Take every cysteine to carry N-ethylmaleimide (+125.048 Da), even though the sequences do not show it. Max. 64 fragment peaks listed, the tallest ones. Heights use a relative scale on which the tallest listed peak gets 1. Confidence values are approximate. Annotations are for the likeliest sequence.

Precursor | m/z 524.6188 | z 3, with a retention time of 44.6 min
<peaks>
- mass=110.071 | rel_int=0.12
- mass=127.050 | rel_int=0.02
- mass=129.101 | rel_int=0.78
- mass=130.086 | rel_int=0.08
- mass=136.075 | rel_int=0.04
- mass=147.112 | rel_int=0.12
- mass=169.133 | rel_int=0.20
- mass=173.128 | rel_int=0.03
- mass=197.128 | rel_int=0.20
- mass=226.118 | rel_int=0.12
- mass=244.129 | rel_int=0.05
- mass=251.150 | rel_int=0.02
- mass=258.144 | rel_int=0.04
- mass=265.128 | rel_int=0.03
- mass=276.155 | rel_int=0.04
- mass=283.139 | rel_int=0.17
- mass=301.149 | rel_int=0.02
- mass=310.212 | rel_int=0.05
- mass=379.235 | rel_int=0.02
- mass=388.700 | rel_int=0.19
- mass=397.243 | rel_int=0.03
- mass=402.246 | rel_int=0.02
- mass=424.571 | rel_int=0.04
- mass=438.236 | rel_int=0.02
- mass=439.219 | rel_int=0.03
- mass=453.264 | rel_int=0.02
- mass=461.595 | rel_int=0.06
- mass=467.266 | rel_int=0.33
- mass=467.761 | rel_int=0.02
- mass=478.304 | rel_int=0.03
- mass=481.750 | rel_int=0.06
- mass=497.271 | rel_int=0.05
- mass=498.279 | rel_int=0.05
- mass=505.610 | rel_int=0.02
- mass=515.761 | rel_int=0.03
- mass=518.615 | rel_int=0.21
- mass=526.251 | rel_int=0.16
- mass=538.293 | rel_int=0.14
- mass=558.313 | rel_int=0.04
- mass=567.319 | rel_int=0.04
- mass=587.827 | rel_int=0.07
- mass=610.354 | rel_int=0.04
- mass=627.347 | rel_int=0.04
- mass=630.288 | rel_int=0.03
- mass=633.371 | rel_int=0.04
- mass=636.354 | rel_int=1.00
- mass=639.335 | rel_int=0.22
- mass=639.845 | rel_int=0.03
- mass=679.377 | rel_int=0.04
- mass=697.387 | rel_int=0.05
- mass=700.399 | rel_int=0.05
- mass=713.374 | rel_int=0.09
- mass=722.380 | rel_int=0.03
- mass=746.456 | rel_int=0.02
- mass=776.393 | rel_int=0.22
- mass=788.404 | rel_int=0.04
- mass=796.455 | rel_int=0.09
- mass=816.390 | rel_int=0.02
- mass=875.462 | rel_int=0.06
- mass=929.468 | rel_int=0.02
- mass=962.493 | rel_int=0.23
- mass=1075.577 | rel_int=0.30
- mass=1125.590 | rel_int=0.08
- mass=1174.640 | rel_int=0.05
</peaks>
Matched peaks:
y1 +K	147.112
y2 +E	276.155
y3 +Y	439.219
y4 +S	526.251
y5 +L	639.335
y6 +H	776.393
y6++	388.700
y7 +V	875.462
y7++	438.236
y8 +S	962.493
y8++	481.750
y9 +I	1075.577
y9++	538.293
y10 +V	1174.640
y10++	587.827
y11++ +P	636.354
y11+++	424.571
y12++ +K	700.399
y12+++	467.266
y13+++ +D	505.610
b3 +GDK	301.149
b5 +PV	497.271
b6 +I	610.354
b7 +S	697.387
b8 +V	796.455
b11++ +HLS	567.319
b13++ +YE	713.374
y1-H2O	129.101
y1-NH3	130.086
y2-H2O	258.144
y11-H2O++	627.347
b3-H2O	283.139
b7-H2O	679.377
b11-H2O++	558.313
b12-H2O++	639.845
prec-H2O+++	518.615
internal PV-CO	169.133
internal PV	197.128
internal DK	244.129
internal HL	251.150
internal PVI	310.212
internal PVIS	397.243
internal PVISVH	633.371
immonium H	110.071
immonium Y	136.075
Best hit: GDKPVISVHLSYEK 99%
Error: -0.6 ppm
Share of listed intensity explained: 90%
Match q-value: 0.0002
Precursor neutral mass: 1570.835 Da
Order not fixed by the main ion series: none

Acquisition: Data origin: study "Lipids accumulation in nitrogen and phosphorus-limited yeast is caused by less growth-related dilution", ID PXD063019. The study covers Yarrowia lipolytica and Rhodotorula toruloides. Experimental condition: strain: IFO0880; material: cells; method: label-free data-dependent acquisition, Orbitrap Fusion Lumos. Enzyme: trypsin. Fragmentation | HCD.